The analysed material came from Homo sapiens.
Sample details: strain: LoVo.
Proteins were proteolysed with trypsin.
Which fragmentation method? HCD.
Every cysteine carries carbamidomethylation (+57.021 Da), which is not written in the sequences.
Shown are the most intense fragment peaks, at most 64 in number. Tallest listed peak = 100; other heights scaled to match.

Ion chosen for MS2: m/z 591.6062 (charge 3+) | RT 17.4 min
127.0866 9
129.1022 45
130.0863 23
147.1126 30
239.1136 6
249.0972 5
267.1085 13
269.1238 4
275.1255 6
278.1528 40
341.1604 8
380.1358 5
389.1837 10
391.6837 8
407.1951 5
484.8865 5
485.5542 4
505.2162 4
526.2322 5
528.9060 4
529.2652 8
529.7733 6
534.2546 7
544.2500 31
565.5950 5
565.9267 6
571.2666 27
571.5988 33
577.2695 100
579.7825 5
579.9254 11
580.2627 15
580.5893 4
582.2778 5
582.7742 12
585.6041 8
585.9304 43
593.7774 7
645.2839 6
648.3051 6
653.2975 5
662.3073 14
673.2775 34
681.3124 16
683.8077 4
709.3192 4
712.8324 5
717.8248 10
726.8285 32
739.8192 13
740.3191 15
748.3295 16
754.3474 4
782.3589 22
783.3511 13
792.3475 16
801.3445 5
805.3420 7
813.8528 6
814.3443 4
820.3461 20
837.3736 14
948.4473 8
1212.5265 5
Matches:
- EREEEFK[Carbamyl]THHEMK: fair
- [Carbamyl]-EREEEFKTHHEMK: speculative
The doubt is over which residue is modified.
Source protein: Bcl-2-associated transcription factor 1 (BCLAF1, Q9NYF8); Position in protein: 772-784; Organism: Homo sapiens; Measured neutral mass: 1771.797 Da
Identified fragments for the first candidate:
| m/z | ion |
|---|---|
| 129.1022 | y1-H2O |
| 130.0863 | y1-NH3 |
| 147.1126 | y1 |
| 239.1136 | int. TH |
| 249.0972 | int. HE-H2O |
| 267.1085 | int. HE |
| 269.1238 | b2-NH3 |
| 275.1255 | int. HH |
| 278.1528 | y2 |
| 341.1604 | y5²⁺ |
| 389.1837 | y3-H2O |
| 391.6837 | y6²⁺ |
| 407.1951 | y3 |
| 505.2162 | int. THHE |
| 544.2500 | y4 |
| 585.6041 | precursor-H2O³⁺ |
| 585.9304 | precursor-NH3³⁺ |
| 645.2839 | a5 |
| 673.2775 | b5 |
| 681.3124 | y5 |
| 683.8077 | b10²⁺ |
| 739.8192 | b11-NH3²⁺ |
| 740.3191 | b11-NH3²⁺ iso1 |
| 748.3295 | b11²⁺ |
| 782.3589 | y6 |
| 792.3475 | a6 |
| 805.3420 | b12-NH3²⁺ |
| 813.8528 | b12²⁺ |
| 820.3461 | b6 |
| 1212.5265 | b9-NH3 |